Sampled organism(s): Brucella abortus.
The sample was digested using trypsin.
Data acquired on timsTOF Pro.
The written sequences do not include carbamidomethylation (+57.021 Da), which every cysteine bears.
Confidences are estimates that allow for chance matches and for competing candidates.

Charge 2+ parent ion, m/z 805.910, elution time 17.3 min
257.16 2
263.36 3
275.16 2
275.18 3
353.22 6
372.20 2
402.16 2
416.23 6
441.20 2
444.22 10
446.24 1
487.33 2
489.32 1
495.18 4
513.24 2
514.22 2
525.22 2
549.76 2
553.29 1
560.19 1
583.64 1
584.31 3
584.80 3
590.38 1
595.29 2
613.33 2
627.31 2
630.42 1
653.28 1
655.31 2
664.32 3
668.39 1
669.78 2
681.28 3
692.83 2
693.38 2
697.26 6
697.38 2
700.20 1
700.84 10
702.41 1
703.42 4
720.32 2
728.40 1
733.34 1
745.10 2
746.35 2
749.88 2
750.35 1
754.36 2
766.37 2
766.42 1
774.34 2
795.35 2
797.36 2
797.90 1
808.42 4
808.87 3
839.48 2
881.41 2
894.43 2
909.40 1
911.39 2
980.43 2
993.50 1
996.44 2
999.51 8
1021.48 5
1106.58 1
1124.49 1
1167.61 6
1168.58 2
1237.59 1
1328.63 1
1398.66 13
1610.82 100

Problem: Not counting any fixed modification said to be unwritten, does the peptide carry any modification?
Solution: No.

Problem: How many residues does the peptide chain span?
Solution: Its length is 14 residues.

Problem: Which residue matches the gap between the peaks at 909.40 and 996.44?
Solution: The gap comes to 87.04. The residue that fits is serine (S), residue mass 87.03.

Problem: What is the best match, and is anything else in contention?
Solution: LVACPACHSQIVQK [very strong]

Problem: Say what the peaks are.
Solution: 257.16 y2-H2O | 275.18 y2 | 416.23 a4 | 444.22 b4 | 487.33 y4 | 584.31 y10++ | 655.31 y11-H2O++ | 664.32 y11++ | 681.28 PACHSQ internal | 702.41 y6 | 839.48 y7 | 881.41 a8 | 909.40 b8 | 996.44 b9 | 999.51 y8 | 1124.49 b10 | 1167.61 y10 | 1237.59 b11 | 1398.66 y12 | 1610.82 prec

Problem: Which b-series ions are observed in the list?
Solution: b4, b8, b9, b10 and b11.

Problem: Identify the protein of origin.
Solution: DUF1178 family protein (BruAb1_1853, Q57B18), residues 32 to 45.